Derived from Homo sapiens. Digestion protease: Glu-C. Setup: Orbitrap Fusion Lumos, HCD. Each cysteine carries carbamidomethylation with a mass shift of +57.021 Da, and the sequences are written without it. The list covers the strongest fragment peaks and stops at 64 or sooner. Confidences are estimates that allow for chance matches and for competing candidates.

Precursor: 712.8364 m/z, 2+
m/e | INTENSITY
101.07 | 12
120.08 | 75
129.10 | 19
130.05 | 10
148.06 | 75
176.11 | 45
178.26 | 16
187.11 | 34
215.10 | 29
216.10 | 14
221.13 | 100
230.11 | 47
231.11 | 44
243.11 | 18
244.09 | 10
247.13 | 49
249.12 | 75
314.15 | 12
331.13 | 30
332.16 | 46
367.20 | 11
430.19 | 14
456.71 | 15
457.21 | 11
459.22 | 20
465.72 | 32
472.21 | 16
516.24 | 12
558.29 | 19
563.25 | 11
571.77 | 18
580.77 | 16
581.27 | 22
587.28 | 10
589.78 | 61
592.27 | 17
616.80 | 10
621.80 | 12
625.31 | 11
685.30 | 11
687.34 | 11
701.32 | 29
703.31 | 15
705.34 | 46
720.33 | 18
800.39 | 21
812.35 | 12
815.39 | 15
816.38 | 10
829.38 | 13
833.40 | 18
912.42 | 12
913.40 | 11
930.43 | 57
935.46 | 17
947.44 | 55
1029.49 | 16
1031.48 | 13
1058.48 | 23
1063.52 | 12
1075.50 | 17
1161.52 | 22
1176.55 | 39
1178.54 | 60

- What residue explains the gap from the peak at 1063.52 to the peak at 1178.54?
  A difference of 115.02 is observed; it matches aspartate (D), residue mass 115.03.

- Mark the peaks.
  101.07 Imm-Q, 120.08 Imm-F, 130.05 y1-H2O+, 148.06 y1+, 187.11 DV-CO internal, 215.10 DV internal, 216.10 SQ internal, 221.13 a2+, 230.11 TQ internal, 231.11 b2-H2O+, 243.11 QN internal, 244.09 QD internal, 247.13 y2+, 249.12 b2+, 331.13 SQD internal, 332.16 b3-H2O+, 430.19 SQDV internal, 459.22 KSQD internal, 472.21 TQNQ internal, 580.77 b10-H2O++, 581.27 b10-NH3++, 589.78 b10++, 592.27 b5+, 703.31 b6-NH3+, 705.34 y6+, 720.33 b6+, 815.39 y7-H2O+, 816.38 y7-NH3+, 833.40 y7+, 935.46 b8+, 947.44 y8+, 1058.48 y9-NH3+, 1063.52 b9+, 1075.50 y9+, 1161.52 b10-NH3+, 1176.55 y10+, 1178.54 b10+

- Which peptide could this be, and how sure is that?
  FTTQNQKSQDVE (confidence 99%)

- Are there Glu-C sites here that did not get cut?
  Missed cleavages: none.

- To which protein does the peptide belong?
  LIM domain and actin-binding protein 1 (LIMA1, Q9UHB6), residues 719 to 730.

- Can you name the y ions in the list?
  y1, y2, y6, y7, y8, y9 and y10.